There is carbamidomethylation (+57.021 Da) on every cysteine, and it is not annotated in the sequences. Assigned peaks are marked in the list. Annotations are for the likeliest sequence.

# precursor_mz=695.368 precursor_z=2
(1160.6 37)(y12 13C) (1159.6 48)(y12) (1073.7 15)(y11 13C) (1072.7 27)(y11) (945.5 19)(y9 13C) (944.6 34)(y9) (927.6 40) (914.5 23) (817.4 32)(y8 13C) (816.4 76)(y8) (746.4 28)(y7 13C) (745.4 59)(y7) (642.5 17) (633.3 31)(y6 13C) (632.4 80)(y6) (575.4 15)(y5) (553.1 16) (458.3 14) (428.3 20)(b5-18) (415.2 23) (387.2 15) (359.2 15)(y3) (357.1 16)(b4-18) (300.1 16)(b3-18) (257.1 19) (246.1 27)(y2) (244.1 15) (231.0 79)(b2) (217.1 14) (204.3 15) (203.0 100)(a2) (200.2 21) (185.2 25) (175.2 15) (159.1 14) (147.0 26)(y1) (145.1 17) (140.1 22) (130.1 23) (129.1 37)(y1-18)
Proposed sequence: TESGAQALGSELVK
Assignment confidence: secure, 99%
Modifications: none
Chemical formula: C58H100N16O23
Matched intensity: 71%
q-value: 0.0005
Neutral mass: 1388.721 Da

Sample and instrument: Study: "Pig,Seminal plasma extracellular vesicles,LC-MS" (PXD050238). The sample was obtained from Sus scrofa domesticus. Experimental condition: strain: Yorkshire; material: seminal plasma extracellular vesicles; extract: ultracentrifugation-isolated vesicles, urea lysis, FASP trypsin digest. Enzyme used for proteolysis: trypsin. The spectra come from Orbitrap Fusion, and fragmentation was by HCD. Fragment masses are of low resolution, good to about 0.5 m/z.